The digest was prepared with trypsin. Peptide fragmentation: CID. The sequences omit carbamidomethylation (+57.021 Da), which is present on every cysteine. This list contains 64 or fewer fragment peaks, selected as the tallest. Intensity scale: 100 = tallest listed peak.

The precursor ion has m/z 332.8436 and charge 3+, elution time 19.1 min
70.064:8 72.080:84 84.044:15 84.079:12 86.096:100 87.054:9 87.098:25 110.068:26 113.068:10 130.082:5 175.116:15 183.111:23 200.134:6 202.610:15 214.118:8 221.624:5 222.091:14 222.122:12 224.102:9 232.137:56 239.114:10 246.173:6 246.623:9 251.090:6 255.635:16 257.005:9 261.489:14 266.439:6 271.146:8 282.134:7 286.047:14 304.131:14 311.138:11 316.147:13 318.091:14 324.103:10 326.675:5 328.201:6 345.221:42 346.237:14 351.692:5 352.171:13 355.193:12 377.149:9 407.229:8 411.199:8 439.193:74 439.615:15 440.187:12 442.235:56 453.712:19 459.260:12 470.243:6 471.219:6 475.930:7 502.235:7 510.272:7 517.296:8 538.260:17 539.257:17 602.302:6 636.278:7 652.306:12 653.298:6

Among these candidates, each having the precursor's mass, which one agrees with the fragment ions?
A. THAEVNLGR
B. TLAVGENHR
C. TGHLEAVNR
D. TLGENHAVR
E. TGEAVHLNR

A, namely THAEVNLGR. Matched b and y ions: 8 for A, 1 for B, 3 for C, 3 for D and 1 for E.

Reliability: 0.98
Fragment assignments: 72.080 = immonium V; 84.044 = immonium E-H2O; 86.096 = immonium L/I; 87.054 = immonium N; 110.068 = immonium H; 175.116 = y1+; 214.118 = internal-VN; 221.624 = y4-NH3++; 232.137 = y2+; 239.114 = b2+; 328.201 = y3-NH3+; 345.221 = y3+; 411.199 = a4+; 439.193 = b4+; 442.235 = y4-NH3+; 459.260 = y4+; 538.260 = b5+; 652.306 = b6+